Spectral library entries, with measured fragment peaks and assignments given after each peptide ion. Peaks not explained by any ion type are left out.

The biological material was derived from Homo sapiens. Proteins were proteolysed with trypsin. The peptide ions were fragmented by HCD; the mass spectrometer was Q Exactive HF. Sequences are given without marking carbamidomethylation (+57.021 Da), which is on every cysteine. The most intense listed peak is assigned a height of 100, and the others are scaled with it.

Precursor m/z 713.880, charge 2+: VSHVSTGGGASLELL
• (102.055,35) immonium E
• (110.071,21) immonium H
• (132.102,38) y_1
• (198.087,8) internal TGG-H2O
• (216.096,10) internal TGG
• (245.186,96) y_2
• (306.155,8) b_3-H2O
• (324.166,10) b_3
• (330.166,12) internal SLE
• (356.219,6) y_3-H2O
• (374.225,7) y_3
• (423.232,33) b_4
• (461.721,56) b_11-H2O++
• (470.726,22) b_11++
• (510.262,8) b_5
• (518.267,40) b_12-H2O++
• (582.786,12) b_13-H2O++
• (591.787,30) b_13++
• (592.288,32) b_13++ 13C
• (593.301,9) b_6-H2O
• (705.367,11) precursor-NH3++
• (782.371,7) b_9
• (853.418,46) b_10
• (922.438,49) b_11-H2O
• (940.446,72) b_11
• (1035.508,26) b_12-H2O
• (1164.566,7) b_13-H2O
• (1182.571,100) b_13
• (1295.641,8) b_14
Probability: 99%